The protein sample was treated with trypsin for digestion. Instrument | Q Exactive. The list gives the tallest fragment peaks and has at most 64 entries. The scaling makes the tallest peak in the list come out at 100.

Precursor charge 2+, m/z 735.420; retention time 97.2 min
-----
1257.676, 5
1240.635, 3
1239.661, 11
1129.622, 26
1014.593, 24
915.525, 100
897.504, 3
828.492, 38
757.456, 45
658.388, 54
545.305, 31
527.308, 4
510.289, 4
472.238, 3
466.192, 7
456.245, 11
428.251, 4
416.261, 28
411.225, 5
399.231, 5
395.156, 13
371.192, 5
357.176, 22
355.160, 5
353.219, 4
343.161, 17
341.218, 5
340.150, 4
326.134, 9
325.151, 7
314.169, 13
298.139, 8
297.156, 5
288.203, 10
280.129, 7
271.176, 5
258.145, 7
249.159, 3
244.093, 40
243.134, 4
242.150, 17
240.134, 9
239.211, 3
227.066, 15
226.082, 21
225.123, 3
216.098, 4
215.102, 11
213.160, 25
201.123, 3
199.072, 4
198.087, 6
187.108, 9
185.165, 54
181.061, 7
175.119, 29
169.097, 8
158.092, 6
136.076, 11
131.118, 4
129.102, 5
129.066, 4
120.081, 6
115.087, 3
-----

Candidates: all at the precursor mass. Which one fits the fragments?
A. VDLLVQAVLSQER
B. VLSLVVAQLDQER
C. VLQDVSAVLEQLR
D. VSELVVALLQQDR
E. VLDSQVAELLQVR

Option C: VLQDVSAVLEQLR.

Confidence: 99%
Peak annotations: y1 175.12; y2 288.20; y3 416.26; y4 545.31; y5 658.39; y6 757.46; y7 828.49; y8 915.53; y9 1014.59; y10 1129.62; y11 1257.68; b2 213.16; b3 341.22; b4 456.25; y1-17 158.09; y2-17 271.18; y3-17 399.23; y11-18 1239.66; a2 185.17; a4 428.25; internal VS-18 169.10; internal VS 187.11; internal DV 215.10; internal QD-28 216.10; internal LE-18 225.12; internal VSA-18 240.13; internal LQ 242.15; internal LE 243.13; internal QD 244.09; internal VSA 258.15; internal QDV 343.16; internal LQD 357.18; internal LEQ 371.19